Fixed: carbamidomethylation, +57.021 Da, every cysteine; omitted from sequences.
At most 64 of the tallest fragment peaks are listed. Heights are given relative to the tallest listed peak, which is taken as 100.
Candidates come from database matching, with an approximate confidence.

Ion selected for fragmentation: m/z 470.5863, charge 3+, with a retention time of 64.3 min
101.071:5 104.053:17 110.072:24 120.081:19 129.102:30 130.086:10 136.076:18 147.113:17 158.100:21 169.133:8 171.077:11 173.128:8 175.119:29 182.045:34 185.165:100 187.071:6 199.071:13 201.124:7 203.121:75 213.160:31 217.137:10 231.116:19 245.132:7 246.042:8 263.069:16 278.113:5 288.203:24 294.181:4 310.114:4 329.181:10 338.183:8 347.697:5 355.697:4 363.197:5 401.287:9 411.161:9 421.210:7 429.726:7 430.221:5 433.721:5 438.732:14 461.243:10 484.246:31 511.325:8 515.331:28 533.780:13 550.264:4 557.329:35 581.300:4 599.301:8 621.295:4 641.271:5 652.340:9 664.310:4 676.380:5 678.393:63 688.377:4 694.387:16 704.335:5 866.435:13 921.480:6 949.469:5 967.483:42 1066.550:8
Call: VIMVTGDHPIT[Formyl]AK
Match confidence: probable, 90%
Bonds covered: 7 of 12
Labelled peaks: 147.11 (y1) | 557.33 (y5) | 694.39 (y6) | 347.70 (y6²⁺) | 866.44 (y8) | 433.72 (y8²⁺) | 967.48 (y9) | 484.25 (y9²⁺) | 1066.55 (y10) | 533.78 (y10²⁺) | 599.30 (y11²⁺) | 213.16 (b2) | 129.10 (y1-H2O) | 130.09 (y1-NH3) | 201.12 (y2-NH3) | 329.18 (y3-H2O) | 676.38 (y6-H2O) | 949.47 (y9-H2O) | 185.17 (a2) | 203.12 (MV-CO internal) | 217.14 (IM-CO internal) | 231.12 (MV internal) | 245.13 (IM internal) | 310.11 (GDH internal) | 411.16 (TGDH internal) | 104.05 (imm(M)) | 110.07 (imm(H))

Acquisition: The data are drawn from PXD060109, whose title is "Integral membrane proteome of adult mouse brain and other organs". Sampled organism(s): Mus musculus. Sample conditions: genotype: wild type; material: heart; extract: integral membrane fraction (carbonate-extracted); time: adult. Digestion was done with trypsin.